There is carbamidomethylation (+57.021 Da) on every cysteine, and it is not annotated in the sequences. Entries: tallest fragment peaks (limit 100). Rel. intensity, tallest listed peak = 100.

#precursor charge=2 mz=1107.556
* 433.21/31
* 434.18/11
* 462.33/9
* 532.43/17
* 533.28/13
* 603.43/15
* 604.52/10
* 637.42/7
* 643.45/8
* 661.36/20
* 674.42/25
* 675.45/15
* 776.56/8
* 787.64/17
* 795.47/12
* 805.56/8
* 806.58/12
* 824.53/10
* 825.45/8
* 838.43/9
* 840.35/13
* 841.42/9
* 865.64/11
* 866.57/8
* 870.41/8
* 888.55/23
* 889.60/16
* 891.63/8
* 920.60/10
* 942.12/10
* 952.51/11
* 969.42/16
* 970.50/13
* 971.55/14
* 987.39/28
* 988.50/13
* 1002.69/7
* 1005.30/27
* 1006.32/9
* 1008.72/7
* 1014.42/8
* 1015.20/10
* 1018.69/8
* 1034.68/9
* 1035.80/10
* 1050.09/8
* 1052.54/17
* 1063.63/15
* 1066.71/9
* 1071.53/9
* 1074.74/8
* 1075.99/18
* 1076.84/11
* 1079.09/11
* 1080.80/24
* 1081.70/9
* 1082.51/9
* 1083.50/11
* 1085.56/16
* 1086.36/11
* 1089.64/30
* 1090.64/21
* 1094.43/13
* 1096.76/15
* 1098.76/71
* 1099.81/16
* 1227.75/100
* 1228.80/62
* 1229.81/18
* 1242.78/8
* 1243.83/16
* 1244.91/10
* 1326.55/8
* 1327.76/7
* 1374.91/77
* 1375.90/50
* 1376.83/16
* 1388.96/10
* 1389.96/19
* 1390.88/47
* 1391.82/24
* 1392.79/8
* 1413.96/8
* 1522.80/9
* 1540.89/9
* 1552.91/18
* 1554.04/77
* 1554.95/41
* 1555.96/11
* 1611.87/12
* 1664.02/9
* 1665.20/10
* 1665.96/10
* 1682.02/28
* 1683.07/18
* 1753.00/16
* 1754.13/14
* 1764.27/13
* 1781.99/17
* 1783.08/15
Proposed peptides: unidentified
Observed mass: 2213.097 Da

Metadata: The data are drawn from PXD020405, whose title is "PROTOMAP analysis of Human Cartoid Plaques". The sample was obtained from Homo sapiens. Conditions of this sample: material: carotid atherosclerotic plaque tissue; clinical group: carotid atherosclerosis; method: SDS-PAGE in-gel tryptic digest, label-free LC-MS/MS; fraction: gel band 1. Digested with trypsin. Method used for fragmentation: CID. Expect fragment mass errors of up to 0.5 m/z.